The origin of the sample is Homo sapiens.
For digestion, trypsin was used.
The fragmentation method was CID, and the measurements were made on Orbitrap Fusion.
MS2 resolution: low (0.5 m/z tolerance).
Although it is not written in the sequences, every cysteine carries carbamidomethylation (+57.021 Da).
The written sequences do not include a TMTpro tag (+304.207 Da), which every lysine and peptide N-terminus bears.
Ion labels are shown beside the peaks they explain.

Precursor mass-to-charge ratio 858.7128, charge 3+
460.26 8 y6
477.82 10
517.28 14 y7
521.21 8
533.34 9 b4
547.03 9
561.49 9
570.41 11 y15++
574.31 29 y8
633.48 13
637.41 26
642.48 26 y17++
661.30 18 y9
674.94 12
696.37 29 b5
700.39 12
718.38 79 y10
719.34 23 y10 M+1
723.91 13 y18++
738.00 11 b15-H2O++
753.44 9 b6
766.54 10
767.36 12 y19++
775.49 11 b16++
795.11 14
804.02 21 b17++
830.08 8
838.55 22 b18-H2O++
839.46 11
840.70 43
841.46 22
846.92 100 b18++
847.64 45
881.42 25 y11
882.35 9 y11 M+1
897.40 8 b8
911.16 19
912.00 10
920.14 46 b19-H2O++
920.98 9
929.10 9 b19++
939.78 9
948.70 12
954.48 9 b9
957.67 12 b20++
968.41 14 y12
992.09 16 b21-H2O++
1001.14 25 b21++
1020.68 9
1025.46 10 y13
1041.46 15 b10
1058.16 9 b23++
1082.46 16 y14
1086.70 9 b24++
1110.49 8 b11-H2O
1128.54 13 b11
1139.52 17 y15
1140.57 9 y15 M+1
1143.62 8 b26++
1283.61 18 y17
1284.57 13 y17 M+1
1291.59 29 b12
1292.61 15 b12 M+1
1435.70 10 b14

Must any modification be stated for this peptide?
Nope.

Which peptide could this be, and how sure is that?
GGGGYGSGGSSYGSGGGSYGSGGGGGGGR 99%